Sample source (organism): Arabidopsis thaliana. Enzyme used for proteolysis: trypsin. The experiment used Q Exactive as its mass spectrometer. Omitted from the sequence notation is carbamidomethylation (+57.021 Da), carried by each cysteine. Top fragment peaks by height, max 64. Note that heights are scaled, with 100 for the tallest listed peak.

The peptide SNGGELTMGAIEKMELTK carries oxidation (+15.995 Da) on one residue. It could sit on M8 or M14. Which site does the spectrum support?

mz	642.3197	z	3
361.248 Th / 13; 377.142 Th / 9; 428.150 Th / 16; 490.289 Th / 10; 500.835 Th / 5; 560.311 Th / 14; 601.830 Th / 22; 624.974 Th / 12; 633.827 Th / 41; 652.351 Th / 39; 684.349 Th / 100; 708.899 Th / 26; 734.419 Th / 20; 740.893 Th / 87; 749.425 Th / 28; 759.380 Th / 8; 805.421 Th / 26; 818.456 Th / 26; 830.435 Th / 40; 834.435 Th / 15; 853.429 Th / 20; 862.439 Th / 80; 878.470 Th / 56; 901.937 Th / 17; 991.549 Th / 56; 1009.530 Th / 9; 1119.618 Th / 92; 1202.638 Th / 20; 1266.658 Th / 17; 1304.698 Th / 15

Site assignment: M8 (SNGGELTM[+15.9949]GAIEKMELTK). Localization to M8 is in line with y7 at 878.470, y8 at 991.549 and y10 at 1119.618; localization to M14 is not.

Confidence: 99%
Fragment assignments:
- y3, 361.248
- b5-NH3, 428.150
- y4, 490.289
- y10^2+, 560.311
- y11-CH4SO^2+, 601.830
- y11^2+, 633.827
- y12-CH4SO^2+, 652.351
- y12^2+, 684.349
- y13-CH4SO^2+, 708.899
- y13^2+, 740.893
- y6, 749.425
- y14^2+, 805.421
- y16-CH4SO^2+, 830.435
- y16-H2O^2+, 853.429
- y16^2+, 862.439
- y7, 878.470
- y8, 991.549
- y10, 1119.618
- y11, 1266.658